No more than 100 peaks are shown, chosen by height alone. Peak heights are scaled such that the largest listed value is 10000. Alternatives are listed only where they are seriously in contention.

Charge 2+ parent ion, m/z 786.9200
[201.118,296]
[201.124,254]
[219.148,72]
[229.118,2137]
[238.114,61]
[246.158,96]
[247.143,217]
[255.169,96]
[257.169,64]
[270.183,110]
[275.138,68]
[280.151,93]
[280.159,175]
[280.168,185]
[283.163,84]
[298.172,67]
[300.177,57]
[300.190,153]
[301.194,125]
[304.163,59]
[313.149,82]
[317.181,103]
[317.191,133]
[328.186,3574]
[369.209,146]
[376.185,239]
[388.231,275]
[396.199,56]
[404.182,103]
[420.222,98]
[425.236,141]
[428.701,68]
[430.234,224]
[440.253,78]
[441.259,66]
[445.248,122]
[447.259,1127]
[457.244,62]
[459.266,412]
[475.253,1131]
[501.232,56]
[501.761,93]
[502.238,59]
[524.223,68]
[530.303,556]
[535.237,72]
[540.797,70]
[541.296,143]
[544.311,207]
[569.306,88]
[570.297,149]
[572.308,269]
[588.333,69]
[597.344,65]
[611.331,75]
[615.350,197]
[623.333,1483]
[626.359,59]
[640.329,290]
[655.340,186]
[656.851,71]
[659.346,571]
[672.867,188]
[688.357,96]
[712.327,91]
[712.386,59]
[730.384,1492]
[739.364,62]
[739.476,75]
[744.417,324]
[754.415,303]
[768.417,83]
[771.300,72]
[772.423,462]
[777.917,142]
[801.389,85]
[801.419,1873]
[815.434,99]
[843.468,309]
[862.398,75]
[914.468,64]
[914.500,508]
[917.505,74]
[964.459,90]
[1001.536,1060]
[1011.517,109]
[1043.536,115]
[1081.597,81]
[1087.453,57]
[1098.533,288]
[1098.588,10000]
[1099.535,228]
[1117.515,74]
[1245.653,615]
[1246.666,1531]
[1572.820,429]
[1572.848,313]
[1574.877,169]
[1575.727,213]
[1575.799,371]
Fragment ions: y12 (1098.588), b3 (328.186), b2 (229.118), y9 (801.419), y8 (730.384), y13²⁺ (623.333), b4 (475.253), a4 (447.259), y11 (1001.536), y13 (1245.653), b6 (659.346), y6 (530.303), b9 (914.500), b7 (772.423), y5 (459.266), b8 (843.468), b7-H2O (754.415), y4 (388.231), b5 (572.308), a2 (201.124), internal EVF (376.185), internal VF (247.143), a5 (544.311), y14²⁺ (672.867), a3 (300.190), prec-H2O²⁺ (777.917), y3 (317.191), b10 (1043.536), y2 (246.158), internal PSLAA (440.253), internal VF-CO (219.148), y12-H2O²⁺ (540.797), b4-H2O (457.244)
Peptide: VEVFPSLAAEAAAAAR
Chance of being right: 99%
Mods: none; Chemical formula: C70H113N19O22; Matched intensity: 76%; Bonds covered: 13 of 15; From protein: histidine kinase (phoR, A0A0H3C6G0); Residues: 343-358; Taxon: Caulobacter vibrioides; Order taken from the database: V1-E2, A15-R16

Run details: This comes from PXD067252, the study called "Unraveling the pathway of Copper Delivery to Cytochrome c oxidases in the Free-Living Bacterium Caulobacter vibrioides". The sample derives from Caulobacter vibrioides NA1000. The sample: strain: NA1000; material: whole cells. The protein sample was treated with trypsin for digestion. For these measurements the instrument was timsTOF Pro.